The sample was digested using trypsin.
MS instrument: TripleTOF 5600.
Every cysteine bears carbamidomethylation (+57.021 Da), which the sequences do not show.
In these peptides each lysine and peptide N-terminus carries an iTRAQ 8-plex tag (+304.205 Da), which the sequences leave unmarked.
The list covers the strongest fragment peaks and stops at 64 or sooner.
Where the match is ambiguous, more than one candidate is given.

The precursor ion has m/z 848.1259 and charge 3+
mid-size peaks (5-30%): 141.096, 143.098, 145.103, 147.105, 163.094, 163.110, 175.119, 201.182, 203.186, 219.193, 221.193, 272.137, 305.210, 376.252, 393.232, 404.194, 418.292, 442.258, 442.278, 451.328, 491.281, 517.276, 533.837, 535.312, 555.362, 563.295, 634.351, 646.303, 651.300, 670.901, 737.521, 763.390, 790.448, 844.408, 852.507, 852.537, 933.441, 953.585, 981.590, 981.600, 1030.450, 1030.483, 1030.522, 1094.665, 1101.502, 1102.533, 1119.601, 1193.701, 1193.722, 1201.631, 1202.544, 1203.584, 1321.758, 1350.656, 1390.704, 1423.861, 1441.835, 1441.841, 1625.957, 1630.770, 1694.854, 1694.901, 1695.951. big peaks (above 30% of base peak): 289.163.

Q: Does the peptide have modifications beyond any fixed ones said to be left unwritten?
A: Yes, the peptide carries deamidation on N2 and deamidation on N15.

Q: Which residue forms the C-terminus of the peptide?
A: Arginine (R).

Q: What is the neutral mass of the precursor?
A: In daltons, 2541.356, from (m/z − 1.00728) × 3.

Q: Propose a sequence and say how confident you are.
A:
* KN[Deamidated]EIVFTAPTGEEIN[Deamidated]NR	99%

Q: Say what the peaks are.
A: y1 (175.119), y2-NH3 (272.137), y2 (289.163), intact tag (305.210), y3 (404.194), y4 (517.276), y5 (646.303), b6^2+ (670.901), b1 (737.521), b2 (852.537), y8 (933.441), a3 (953.585), b3 (981.590), y9 (1030.483), b4 (1094.665), y10 (1101.502), b5 (1193.722), y11 (1202.544), b7-H2O (1423.861), b7 (1441.841)

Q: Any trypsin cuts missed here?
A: Missed cleavages: 1; C-terminal to K1.

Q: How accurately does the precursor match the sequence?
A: The error is +0.9 ppm, given a calculated m/z of 848.1251.

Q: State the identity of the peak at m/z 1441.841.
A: m/z 1441.841: b7, the first 7 residues (KNEIVFT), charge 1+.

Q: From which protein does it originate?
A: MBD domain-containing protein (Ahy_B01g055378, A0A445AW10), residues 113 to 129; number of other genes with the same peptide: 1.